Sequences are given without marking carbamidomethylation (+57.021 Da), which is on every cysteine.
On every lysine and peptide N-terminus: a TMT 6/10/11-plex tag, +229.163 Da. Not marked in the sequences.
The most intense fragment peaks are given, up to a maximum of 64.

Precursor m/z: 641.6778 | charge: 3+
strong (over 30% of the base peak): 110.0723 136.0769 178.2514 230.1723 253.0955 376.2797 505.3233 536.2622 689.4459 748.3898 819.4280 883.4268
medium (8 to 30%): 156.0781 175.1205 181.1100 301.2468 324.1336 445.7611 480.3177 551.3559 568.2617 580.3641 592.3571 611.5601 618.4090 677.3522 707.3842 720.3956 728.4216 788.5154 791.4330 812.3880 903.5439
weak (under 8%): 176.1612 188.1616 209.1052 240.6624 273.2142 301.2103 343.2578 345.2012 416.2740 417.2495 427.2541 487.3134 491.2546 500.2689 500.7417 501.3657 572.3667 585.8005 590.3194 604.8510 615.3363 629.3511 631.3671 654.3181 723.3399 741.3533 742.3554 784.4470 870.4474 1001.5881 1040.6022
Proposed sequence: M[Oxidation]NYSAAHDVALEK [99%]
Theoretical neutral mass: 1921.9973 Da | Mass error: +7.4 ppm | Matched intensity: 65% | Cleavages seen: 11 of 12 | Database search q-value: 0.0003 | Order not fixed by the main ion series: M1-N2
Ions assigned: 110.07 = Imm-H; 230.17 = intact tag; 376.28 = y1; 819.43 = b6-CH4SO; 689.45 = y4; 505.32 = y2; 748.39 = b5-CH4SO; 883.43 = b6; 253.10 = internal HD; 136.08 = Imm-Y; 903.54 = y6; 618.41 = y3; 788.52 = y5; 568.26 = b8++; 677.35 = b4-CH4SO; 812.39 = b5; 324.13 = internal AHD; 181.11 = internal AH-CO; 491.25 = b2; 427.25 = b2-CH4SO; 209.11 = internal AH; 654.32 = b3; 741.35 = b4; 487.31 = y2-H2O; 723.34 = b4-H2O; 1040.60 = y7; 590.32 = b3-CH4SO

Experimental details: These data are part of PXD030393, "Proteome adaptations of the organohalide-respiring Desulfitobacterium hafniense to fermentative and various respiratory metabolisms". The biological source of the sample is Desulfitobacterium hafniense DCB-2. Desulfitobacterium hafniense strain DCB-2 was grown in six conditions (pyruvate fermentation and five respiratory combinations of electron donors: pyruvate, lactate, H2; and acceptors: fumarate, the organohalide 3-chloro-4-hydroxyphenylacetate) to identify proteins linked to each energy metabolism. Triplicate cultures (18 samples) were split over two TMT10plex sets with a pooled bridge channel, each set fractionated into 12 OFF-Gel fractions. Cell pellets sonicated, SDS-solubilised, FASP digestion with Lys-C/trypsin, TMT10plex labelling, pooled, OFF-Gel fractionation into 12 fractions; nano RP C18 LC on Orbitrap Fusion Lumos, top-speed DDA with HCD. Sample conditions: strain: DCB-2; material: cells; extract: OFF-Gel peptide fraction; fraction: 05. Digest: trypsin. Which instrument and fragmentation? Orbitrap Fusion Lumos and HCD.